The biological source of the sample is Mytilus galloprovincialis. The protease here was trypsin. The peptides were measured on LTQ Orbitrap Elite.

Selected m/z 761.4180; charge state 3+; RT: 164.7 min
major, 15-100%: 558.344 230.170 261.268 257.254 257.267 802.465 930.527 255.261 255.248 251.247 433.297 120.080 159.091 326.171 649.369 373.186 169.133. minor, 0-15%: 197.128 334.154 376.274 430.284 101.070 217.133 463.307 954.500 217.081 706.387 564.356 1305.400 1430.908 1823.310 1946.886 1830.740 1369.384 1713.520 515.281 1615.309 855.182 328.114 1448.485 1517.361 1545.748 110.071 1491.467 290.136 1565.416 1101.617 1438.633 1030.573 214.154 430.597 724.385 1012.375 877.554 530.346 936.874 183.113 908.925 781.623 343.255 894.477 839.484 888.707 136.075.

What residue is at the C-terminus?
Lysine, K.

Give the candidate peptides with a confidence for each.
(+229.16)-LSQPFQVAEVFTGSEGK(+229.16)
Reliability: almost certain
Other possibilities: none found

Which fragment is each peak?
* 376.274 = y1
* 433.297 = y2
* 649.369 = y4
* 706.387 = y5
* 954.500 = y7
* 343.255 = b1
* 430.284 = b2
* 558.344 = b3
* 802.465 = b5
* 930.527 = b6
* 530.346 = a3
* 373.186 = internal QPF
* 101.070 = imm Q
* 120.080 = imm F
* 230.170 = intact tag